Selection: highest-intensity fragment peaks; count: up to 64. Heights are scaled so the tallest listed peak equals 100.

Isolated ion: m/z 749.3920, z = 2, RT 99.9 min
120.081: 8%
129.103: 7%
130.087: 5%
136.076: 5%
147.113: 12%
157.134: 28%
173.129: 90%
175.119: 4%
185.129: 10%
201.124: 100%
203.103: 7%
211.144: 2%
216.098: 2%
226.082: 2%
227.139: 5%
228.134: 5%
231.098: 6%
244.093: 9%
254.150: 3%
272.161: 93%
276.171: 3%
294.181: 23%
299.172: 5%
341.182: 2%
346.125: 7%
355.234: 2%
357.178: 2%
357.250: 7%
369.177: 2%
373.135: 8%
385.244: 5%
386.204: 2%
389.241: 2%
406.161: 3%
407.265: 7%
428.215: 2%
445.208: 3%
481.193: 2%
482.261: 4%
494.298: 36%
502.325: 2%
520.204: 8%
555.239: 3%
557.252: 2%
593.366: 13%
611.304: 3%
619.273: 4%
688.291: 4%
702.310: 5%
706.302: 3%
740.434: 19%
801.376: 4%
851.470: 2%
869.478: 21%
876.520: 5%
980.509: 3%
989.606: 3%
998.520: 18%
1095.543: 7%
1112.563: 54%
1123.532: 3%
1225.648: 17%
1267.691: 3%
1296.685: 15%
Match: SLAINEEFVSIFK picked at isotope +1
Confidence: 90%
Lower-ranked matches: none in contention
Modifications: none; Elemental formula: C70H109N15O21; Theoretical neutral mass: 1495.7922 Da; Bond coverage: 11 of 12; Protein match: Conserved oligomeric Golgi complex subunit 6 (COG6, Q9Y2V7); Protein's organism: Homo sapiens
Peaks accounted for: 147.11 [y1] | 294.18 [y2] | 407.27 [y3] | 494.30 [y4] | 593.37 [y5] | 740.43 [y6] | 869.48 [y7] | 998.52 [y8] | 1112.56 [y9] | 1225.65 [y10] | 1296.69 [y11] | 201.12 [b2] | 272.16 [b3] | 385.24 [b4] | 129.10 [y1-H2O] | 130.09 [y1-NH3] | 276.17 [y2-H2O] | 851.47 [y7-H2O] | 980.51 [y8-H2O] | 1095.54 [y9-NH3] | 254.15 [b3-H2O] | 482.26 [b5-NH3] | 611.30 [b6-NH3] | 173.13 [a2] | 357.25 [a4] | 157.13 [int LA-CO] | 185.13 [int LA] | 216.10 [int NE-CO] | 226.08 [int NE-H2O] | 228.13 [int IN] | 244.09 [int NE] | 299.17 [int AIN] | 357.18 [int INE] | 373.14 [int NEE] | 406.16 [int EEF] | 428.22 [int AINE] | 520.20 [int NEEF] | 120.08 [immonium F]

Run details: Sample origin: Homo sapiens. The sample: material: bladder tissue; method: LC-MS/MS, Q Exactive HF. Proteins were cut into peptides with trypsin. The fragmentation method was HCD.